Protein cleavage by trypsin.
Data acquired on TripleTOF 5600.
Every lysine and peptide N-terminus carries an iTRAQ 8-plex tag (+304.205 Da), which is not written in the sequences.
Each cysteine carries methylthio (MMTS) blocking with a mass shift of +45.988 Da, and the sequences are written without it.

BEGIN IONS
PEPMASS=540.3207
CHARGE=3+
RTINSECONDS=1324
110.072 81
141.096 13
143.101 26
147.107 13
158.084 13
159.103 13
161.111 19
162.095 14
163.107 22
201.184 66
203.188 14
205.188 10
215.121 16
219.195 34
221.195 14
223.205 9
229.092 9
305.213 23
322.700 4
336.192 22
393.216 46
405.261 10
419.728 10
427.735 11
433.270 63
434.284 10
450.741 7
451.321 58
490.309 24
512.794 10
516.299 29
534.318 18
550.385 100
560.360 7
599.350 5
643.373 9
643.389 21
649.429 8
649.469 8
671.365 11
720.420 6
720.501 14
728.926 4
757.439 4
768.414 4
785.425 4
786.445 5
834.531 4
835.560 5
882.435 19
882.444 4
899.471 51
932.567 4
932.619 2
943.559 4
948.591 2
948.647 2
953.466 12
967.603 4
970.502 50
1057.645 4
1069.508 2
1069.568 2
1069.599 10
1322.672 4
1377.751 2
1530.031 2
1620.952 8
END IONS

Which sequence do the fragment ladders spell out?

Neutral mass 1617.940 Da (precursor m/z 540.3207, 3+).

y ions, from the C-terminus, starting at water plus a proton (19.018):
y1 451.321: +432.303 = K(+304.21)
y2 550.385: +99.064 = V
y4 720.501: +170.116 = maybe A + V, or G + L/I; order not shown
y5 834.531: +114.030 = N
y6 948.591: +114.060 = N
From the final y ion to the whole peptide (MH+): 670.36 = an unassigned stretch

We read the b series from the N-terminus, starting from a proton (1.007):
b1 433.270: +432.263 = Q with the terminal +304.21
b2 534.318: +101.048 = T
b3 671.365: +137.047 = H
b4 785.425: +114.060 = N
b5 899.471: +114.046 = N
b6 970.502: +71.031 = A
b7 1069.568: +99.066 = V
Spacing between the final b ion and MH+ minus water: 531.37 = maybe K(+304.21) + V; order not shown

The sequence assigned to this spectrum is QTHNNAVVK, and its computed mass is 1617.941 Da.

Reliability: 99%
Marked peaks:
- 451.321: y1
- 550.385: y2
- 720.501: y4
- 834.531: y5
- 948.591: y6
- 433.270: b1
- 534.318: b2
- 671.365: b3
- 336.192: b3++
- 785.425: b4
- 393.216: b4++
- 899.471: b5
- 970.502: b6
- 1069.568: b7
- 434.284: y1-NH3
- 516.299: b2-H2O
- 882.435: b5-NH3
- 953.466: b6-NH3
- 643.389: a3
- 229.092: internal NN
- 110.072: imm. H
- 305.213: cleaved tag